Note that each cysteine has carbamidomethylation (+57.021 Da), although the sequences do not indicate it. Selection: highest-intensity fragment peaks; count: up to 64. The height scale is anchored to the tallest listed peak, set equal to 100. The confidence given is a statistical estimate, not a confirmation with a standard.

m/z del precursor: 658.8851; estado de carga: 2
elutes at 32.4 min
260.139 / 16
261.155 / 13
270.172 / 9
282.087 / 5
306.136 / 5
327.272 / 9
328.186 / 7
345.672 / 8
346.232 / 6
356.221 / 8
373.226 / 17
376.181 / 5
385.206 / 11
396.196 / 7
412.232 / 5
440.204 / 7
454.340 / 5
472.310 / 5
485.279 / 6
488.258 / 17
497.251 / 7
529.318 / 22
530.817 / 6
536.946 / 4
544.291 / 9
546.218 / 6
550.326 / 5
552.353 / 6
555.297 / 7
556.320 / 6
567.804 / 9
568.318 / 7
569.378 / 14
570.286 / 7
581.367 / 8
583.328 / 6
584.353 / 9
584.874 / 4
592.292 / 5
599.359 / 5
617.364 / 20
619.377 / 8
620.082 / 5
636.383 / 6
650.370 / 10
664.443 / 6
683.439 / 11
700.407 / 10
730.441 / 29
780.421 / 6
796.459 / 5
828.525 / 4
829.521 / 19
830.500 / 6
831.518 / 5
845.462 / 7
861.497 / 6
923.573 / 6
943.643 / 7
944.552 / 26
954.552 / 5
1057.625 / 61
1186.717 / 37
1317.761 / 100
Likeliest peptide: MKLDVIKLDGGK (prob. 99%)
Mods: none
Formula: C58H105N15O17S
Calculated monoisotopic mass: 1315.7534 Da
Mass error: +1.7 ppm
Bond coverage: 7 of 11
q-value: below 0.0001
Protein match: Large ribosomal subunit protein uL4 (rplD, B8H4D5)
Residues: 1-12
Precursor neutral mass: 1315.756 Da
Ions assigned:
  260.139 b2
  261.155 y3
  328.186 int. LDV
  373.226 b3
  376.181 y4
  454.340 int. VIKL
  488.258 b4
  529.318 y10 2+
  570.286 b5-NH3
  584.353 y11-H2O 2+
  599.359 y6-H2O
  617.364 y6
  650.370 prec-NH3 2+
  700.407 b6
  730.441 y7
  829.521 y8
  923.573 b8-H2O
  944.552 y9
  1057.625 y10

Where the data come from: The origin of the sample is Caulobacter vibrioides NA1000. Experimental condition: strain: NA1000; material: whole cells. Protease for the digest: trypsin. The experiment used timsTOF Pro as its mass spectrometer.